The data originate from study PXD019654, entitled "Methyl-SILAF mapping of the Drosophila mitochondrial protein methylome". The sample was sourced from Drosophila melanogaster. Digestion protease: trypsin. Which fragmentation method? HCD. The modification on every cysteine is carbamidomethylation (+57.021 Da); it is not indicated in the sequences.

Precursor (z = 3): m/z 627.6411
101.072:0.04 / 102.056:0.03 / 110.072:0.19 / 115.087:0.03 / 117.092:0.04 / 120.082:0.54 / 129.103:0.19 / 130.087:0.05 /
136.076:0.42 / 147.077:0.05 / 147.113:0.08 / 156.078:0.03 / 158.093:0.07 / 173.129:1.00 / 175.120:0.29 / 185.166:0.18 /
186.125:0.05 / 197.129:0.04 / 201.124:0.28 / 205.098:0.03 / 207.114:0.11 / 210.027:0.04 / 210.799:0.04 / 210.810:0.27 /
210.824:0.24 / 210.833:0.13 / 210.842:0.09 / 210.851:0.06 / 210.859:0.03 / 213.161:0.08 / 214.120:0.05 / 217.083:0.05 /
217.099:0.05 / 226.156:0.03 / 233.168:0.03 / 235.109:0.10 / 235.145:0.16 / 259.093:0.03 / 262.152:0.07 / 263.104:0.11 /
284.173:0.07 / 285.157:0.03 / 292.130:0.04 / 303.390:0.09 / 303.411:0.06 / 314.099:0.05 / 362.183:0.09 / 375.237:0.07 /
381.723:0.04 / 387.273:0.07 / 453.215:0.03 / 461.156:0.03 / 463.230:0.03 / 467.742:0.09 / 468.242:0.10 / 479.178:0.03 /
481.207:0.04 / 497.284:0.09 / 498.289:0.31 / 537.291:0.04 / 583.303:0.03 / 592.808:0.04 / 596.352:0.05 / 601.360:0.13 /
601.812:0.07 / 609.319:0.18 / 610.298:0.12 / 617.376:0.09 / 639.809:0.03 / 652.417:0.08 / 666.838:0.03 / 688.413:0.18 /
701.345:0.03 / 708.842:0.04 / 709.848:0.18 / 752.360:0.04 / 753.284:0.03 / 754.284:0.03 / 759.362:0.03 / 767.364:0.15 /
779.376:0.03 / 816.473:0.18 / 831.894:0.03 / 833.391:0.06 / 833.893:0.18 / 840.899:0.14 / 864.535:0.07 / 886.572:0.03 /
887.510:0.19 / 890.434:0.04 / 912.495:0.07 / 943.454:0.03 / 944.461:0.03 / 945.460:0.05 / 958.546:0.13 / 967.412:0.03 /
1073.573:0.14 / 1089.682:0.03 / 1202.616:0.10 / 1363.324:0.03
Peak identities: 175.120 (y1) | 262.152 (y2) | 375.237 (y3) | 617.376 (y5) | 688.413 (y6) | 816.473 (y7) | 887.510 (y8) | 958.546 (y9) | 1073.573 (y10) | 537.291 (y10^2) | 1202.616 (y11) | 601.812 (y11^2) | 709.848 (y13^2) | 767.364 (y14^2) | 840.899 (y15^2) | 201.124 (b2) | 158.093 (y1-NH3) | 592.808 (y11-H2O^2) | 831.894 (y15-H2O^2) | 173.129 (a2) | 217.083 (int SE) | 235.109 (int FD-CO) | 259.093 (int EE) | 263.104 (int FD) | 461.156 (int DSEE) | 479.178 (int FDSE) | 101.072 (immonium Q) | 102.056 (immonium E) | 120.082 (immonium F)
What it could be: {"SLFDSEEDAAQANKLSR": "confident"}
Modified residues: none
Formula: C78H125N23O31
Theoretical neutral mass: 1879.8912 Da
Precursor mass error: +5.5 ppm
Bond coverage: 13 of 16